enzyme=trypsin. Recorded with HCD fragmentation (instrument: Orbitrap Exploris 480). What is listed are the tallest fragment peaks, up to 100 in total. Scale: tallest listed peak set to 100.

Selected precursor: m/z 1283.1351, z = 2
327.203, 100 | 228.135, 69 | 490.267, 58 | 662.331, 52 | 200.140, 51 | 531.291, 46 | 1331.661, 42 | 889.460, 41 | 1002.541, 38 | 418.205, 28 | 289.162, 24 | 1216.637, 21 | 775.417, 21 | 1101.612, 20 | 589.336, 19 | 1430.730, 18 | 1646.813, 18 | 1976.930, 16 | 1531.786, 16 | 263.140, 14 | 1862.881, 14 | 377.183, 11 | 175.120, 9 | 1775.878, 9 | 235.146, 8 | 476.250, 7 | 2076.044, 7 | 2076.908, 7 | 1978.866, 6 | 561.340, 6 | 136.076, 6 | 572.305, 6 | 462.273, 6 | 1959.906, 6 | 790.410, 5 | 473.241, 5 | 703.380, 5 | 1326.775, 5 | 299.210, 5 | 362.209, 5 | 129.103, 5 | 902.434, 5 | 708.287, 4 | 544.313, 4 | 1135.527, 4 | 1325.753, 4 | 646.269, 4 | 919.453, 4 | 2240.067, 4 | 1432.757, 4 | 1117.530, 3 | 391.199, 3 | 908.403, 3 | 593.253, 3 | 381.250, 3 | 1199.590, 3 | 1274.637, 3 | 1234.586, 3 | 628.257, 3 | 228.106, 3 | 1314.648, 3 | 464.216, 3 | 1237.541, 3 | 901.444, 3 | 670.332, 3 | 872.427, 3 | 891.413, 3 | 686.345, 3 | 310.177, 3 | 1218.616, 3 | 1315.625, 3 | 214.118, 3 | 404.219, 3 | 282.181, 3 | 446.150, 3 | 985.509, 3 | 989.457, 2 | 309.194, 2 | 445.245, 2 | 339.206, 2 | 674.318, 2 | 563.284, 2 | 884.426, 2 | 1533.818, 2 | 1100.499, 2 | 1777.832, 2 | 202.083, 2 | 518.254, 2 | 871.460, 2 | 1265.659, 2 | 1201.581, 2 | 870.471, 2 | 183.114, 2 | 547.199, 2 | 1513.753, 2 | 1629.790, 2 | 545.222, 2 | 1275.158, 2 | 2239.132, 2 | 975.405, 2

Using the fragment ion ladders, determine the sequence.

Converting the precursor at m/z 1283.1351 (2+) to neutral mass gives 2564.256 Da.

We read the y series from the C-terminus, starting from water plus a proton (19.018):
y1 175.120: +156.102 = R
y2 289.162: +114.042 = N
y3 418.205: +129.043 = E
y4 531.291: +113.086 = L/I
y5 662.331: +131.040 = M
y6 775.417: +113.086 = L/I
y7 889.460: +114.043 = N
y8 1002.541: +113.081 = L/I
y9 1101.612: +99.071 = V
y10 1216.637: +115.025 = D
y11 1331.661: +115.024 = D
y12 1430.730: +99.069 = V
y13 1531.786: +101.056 = T
y14 1646.813: +115.027 = D
y16 1862.881: +216.068 = a gap that fits D + T, or E + S (order open)
y17 1976.930: +114.049 = N
Intact peptide (MH+) less the final y ion: 588.33 = a gap, left open

b ladder (N-terminus first), start = proton (1.007):
b2 228.135: +227.128 = a gap that fits A + R, or L/I + N, or Q + V (order open)
b3 327.203: +99.068 = V
b4 490.267: +163.064 = Y
b5 589.336: +99.069 = V
b6 703.380: +114.044 = N
b7 790.410: +87.030 = S
b8 919.453: +129.043 = E
b10 1135.527: +216.074 = a gap that fits C + L/I, or D + T, or E + S (order open)

Sequence with mass gaps: (227.128 Da)VYVNSEDTVDDVLNLMLENR. L stands for leucine or isoleucine, which have the same mass.

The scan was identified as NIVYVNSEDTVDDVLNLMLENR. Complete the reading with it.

NI weighs 227.127, for the gap of 227.128.
Whole peptide: calculated 2564.243 Da, measured 2564.256.

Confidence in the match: 99%
Interpreted peaks: 327.203 = b3, 228.135 = b2, 490.267 = b4, 662.331 = y5, 200.140 = a2, 531.291 = y4, 1331.661 = y11, 889.460 = y7, 1002.541 = y8, 418.205 = y3, 289.162 = y2, 1216.637 = y10, 775.417 = y6, 1101.612 = y9, 589.336 = b5, 1430.730 = y12, 1646.813 = y14, 1976.930 = y17, 1531.786 = y13, 263.140 = VY internal, 1862.881 = y16, 377.183 = YVN internal, 175.120 = y1, 235.146 = VY-CO internal, 476.250 = VYVN internal, 561.340 = a5, 136.076 = imm(Y), 572.305 = b5-NH3, 462.273 = a4, 1959.906 = y17-NH3, 790.410 = b7, 473.241 = b4-NH3, 703.380 = b6, 299.210 = a3, 362.209 = VYV internal, 902.434 = b8-NH3, 1135.527 = b10, 919.453 = b8, 1314.648 = y11-NH3, 464.216 = YVNS internal, 901.444 = b8-H2O, 872.427 = y7-NH3, 310.177 = b3-NH3, 214.118 = VN internal, 446.150 = NSED internal, 985.509 = y8-NH3, 309.194 = b3-H2O, 202.083 = NS internal, 1629.790 = y14-NH3